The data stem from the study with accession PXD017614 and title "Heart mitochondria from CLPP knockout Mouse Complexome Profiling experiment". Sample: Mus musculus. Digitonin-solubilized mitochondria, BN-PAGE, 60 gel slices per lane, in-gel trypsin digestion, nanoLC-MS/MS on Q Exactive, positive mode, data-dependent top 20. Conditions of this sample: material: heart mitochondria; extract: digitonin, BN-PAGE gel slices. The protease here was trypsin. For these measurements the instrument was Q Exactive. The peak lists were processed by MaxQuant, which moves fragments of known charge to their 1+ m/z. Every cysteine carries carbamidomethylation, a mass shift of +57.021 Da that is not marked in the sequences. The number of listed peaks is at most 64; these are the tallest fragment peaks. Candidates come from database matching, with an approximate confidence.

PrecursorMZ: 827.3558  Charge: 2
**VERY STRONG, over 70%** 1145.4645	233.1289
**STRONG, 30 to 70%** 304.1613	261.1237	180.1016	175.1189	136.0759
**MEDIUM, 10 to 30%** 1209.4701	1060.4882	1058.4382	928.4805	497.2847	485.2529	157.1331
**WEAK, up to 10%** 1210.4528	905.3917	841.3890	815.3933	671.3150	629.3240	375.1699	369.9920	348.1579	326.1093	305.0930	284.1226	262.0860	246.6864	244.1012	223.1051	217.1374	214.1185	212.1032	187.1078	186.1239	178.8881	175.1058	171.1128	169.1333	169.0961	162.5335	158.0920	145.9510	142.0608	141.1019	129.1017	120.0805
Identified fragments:
mz,ion
120.0805,immonium F
136.0759,immonium Y
157.1331,a2
158.0920,y1-NH3
175.1189,y1
305.0930,internal SGC
348.1579,internal PYS
485.2529,y3
671.3150,y5
841.3890,y7-CH4SO
905.3917,y7
1058.4382,y9-CH4SO
1145.4645,y10-CH4SO
1209.4701,y10
Peptide call: LAPYSGCSM[+15.9949]GEYFR
Confidence in the match: likely, 70%
Competing matches: something else, unlikely, 30%
Measured neutral mass: 1652.697 Da